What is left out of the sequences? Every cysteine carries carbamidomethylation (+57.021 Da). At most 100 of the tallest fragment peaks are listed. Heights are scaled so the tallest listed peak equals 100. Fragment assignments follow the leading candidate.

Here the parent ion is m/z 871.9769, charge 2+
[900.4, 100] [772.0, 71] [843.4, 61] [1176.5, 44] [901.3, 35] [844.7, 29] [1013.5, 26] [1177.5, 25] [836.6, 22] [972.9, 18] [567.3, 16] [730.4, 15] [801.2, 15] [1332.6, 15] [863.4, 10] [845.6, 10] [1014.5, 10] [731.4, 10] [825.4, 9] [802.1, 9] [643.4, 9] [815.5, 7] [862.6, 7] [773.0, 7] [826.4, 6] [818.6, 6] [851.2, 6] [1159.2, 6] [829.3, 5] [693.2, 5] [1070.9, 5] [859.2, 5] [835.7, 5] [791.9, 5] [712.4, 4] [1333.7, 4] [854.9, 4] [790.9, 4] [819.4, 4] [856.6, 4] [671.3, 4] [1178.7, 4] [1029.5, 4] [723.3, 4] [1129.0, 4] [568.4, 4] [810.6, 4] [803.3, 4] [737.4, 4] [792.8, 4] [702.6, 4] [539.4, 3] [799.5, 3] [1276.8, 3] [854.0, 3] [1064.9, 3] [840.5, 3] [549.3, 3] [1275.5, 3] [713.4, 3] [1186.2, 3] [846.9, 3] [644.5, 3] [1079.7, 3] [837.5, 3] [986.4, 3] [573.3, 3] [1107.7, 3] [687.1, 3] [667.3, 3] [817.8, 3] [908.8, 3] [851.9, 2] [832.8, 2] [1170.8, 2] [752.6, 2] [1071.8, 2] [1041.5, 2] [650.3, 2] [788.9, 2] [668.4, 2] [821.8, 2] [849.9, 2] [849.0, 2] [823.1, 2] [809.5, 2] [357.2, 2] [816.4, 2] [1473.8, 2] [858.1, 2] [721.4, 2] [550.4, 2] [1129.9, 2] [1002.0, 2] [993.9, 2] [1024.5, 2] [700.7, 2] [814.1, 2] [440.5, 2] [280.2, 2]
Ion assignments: 573.3 y5, 803.3 y7 +TE, 900.4 y8 +P, 1013.5 y9 +I, 1176.5 y10 +Y, 1275.5 y11 +V, 1332.6 y12 +G, 723.3 y13²⁺ +I, 772.0 y14²⁺ +P, 567.3 b6, 730.4 b7 +Y, 843.4 b8 +I, 1041.5 b10 +PT, 549.3 b6-H2O, 712.4 b7-H2O, 825.4 b8-H2O, 539.4 a6, 568.4 b6 13C, 901.3 y8 13C, 1014.5 y9 13C, 1177.5 y10 13C, 1333.7 y12 13C
Interpretation: LSPIGVYIPTENNVAR
Confidence: 99%
Calculated mass: 1741.9363 Da; Backbone bonds with an ion: 10 of 15; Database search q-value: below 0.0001; Residues whose order the peaks leave open: L1-S2, N12-R16

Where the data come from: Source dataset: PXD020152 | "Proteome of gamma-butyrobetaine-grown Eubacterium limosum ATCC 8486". Organism(s): Eubacterium limosum. Conditions of this sample: strain: ATCC 8486; genome: CP019962.1; material: cells; treatment: gamma-butyrobetaine as growth substrate; dose: 50 mM; medium: defined anaerobic low salt medium. The protein sample was treated with trypsin for digestion. Recorded on Orbitrap Fusion. Expect fragment mass errors of up to 0.5 m/z.